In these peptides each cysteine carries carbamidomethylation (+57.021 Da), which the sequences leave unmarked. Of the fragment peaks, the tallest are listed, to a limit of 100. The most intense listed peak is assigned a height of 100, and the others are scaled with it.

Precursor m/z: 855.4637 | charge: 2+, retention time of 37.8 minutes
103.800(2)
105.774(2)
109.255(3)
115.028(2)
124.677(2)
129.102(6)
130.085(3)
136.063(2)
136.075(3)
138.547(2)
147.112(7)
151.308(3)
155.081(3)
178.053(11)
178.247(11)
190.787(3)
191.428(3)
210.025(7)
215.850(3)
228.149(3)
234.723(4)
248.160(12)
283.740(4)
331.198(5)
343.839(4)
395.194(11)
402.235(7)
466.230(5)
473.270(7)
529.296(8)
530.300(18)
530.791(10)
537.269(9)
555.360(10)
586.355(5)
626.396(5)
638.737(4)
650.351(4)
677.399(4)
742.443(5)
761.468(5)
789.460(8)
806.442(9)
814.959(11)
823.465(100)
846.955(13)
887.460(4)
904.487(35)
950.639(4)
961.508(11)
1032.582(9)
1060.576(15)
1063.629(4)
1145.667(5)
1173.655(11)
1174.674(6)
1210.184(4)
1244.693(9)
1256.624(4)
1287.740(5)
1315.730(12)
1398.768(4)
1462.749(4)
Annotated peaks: y1+ +K 147.11, y2+ +T 248.16, y3+ +M(+15.99) 395.19, y4+ +A 466.23, y5+ +A 537.27, y6+ +L 650.35, y8+ +GV 806.44, b5+ 555.36, b6+ +A 626.40, b7+ +Y 789.46, b8+ +N(+0.98) 904.49, b9+ +G 961.51, b10+ +V 1060.58, b10++ 530.79, b11+ +L 1173.66, b12+ +A 1244.69, b13+ +A 1315.73, y1-H2O+ 129.10, y1-NH3+ 130.09, y3-CH4SO+ 331.20, y4-CH4SO+ 402.24, y5-CH4SO+ 473.27, y6-CH4SO+ 586.36, y8-CH4SO+ 742.44, b8-NH3+ 887.46, b14-CH4SO+ 1398.77, a7+ 761.47, a10+ 1032.58, a11+ 1145.67, a13+ 1287.74, p-CH4SO++ 823.47, p-NH3++ 846.96, immonium Y 136.08
ID: RITAIAYN(+0.98)GVLAAM(+15.99)TK (confident)
Modifications: deamidation on N8 and oxidation on M14
Elemental formula: C75H128N20O23S
Monoisotopic mass: 1708.9182 Da
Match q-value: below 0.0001
Order not shown by the fragments: R1-I5

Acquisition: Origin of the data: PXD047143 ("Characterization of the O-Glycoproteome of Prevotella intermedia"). Sample origin: Prevotella intermedia ATCC 25611 = DSM 20706. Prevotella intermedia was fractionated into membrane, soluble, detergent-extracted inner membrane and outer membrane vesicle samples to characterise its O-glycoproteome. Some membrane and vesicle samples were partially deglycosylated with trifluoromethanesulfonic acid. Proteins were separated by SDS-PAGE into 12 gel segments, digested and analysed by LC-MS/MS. Experimental condition: strain: ATCC 25611. The sample was digested using trypsin. The instrument was Orbitrap Fusion Lumos.